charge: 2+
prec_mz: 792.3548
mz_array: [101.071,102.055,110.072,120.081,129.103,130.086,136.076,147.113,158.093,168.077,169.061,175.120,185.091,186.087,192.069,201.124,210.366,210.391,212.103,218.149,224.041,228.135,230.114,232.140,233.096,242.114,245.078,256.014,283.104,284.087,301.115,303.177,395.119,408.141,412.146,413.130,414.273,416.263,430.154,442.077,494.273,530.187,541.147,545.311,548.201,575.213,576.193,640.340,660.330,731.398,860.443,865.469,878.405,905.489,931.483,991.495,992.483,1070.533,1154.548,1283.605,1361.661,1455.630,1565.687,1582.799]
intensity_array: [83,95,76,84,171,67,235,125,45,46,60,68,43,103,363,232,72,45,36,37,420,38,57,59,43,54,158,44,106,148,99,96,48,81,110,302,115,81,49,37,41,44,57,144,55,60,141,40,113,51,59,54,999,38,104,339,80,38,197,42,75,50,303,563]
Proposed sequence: QGDEYISMDEIAGR - 0.99
Modifications: none; Molecular formula: C65H102N18O26S; Mass error: +1.1 ppm; Share of listed intensity explained: 55%; Bonds covered: 12 of 13; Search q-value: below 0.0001; Species: Bacillus subtilis; Observed mass: 1582.695 Da; Residues the ladder does not order: S7-M8
Ions assigned: 878.405: y8 | 991.495: y9 | 413.130: b4-NH3 | 136.076: Y immonium | 201.124: int IS | 1154.548: y10 | 245.078: int DE | 284.087: b3-NH3 | 545.311: y5 | 576.193: b5-NH3 | 660.330: y6 | 412.146: b4-H2O | 283.104: b3-H2O | 186.087: b2 | 301.115: b3 | 303.177: y3 | 102.055: E immonium | 101.071: a1 | 416.263: y4 | 408.141: int DEY | 175.120: y1 | 575.213: b5-H2O | 169.061: b2-NH3 | 232.140: y2 | 1455.630: y13 | 430.154: b4 | 168.077: b2-H2O | 158.093: a2 | 1283.605: y11

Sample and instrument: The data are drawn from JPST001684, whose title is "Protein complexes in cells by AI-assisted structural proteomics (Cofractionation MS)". The sample was sourced from Bacillus subtilis subsp. subtilis str. 168. The proteins had been digested by trypsin. Instrument used: Q Exactive.